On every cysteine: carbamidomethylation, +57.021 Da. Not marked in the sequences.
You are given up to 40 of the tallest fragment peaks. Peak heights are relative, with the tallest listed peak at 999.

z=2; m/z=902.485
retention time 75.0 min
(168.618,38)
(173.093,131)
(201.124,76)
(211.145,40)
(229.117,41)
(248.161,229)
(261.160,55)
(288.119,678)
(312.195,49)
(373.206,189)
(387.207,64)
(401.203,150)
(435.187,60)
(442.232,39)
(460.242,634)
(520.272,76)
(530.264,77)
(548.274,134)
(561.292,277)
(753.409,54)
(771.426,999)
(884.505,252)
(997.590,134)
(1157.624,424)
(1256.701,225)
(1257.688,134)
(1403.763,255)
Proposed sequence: TADIFVCLLPLTPDTK
Probability correct: 0.99
Lower-ranked matches: none
PTMs: only the fixed ones | Explained intensity: 94% | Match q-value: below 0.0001 | Order not fixed by the main ion series: T1-A2, P10-L11, P13-D14, T15-K16
Ion assignments: 771.426: y(7) | 288.119: b(3) | 460.242: y(4) | 1157.624: y(10) | 561.292: y(5) | 1403.763: y(12) | 884.505: y(8) | 248.161: y(2) | 1256.701: y(11) | 373.206: a(4) | 401.203: b(4) | 997.590: y(9) | 548.274: b(5) | 173.093: b(2) | 530.264: b(5)-H2O | 201.124: internal-DI-CO | 387.207: internal-CLL | 261.160: internal-IF | 753.409: y(7)-H2O | 312.195: internal-PLT | 229.117: internal-DI | 211.145: internal-LP | 442.232: y(4)-H2O

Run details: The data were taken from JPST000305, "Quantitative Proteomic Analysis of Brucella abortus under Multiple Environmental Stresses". Sample from Brucella abortus. Recorded for this sample: strain: 104-M; material: cells. Proteolysis: trypsin. These spectra were measured on Q Exactive.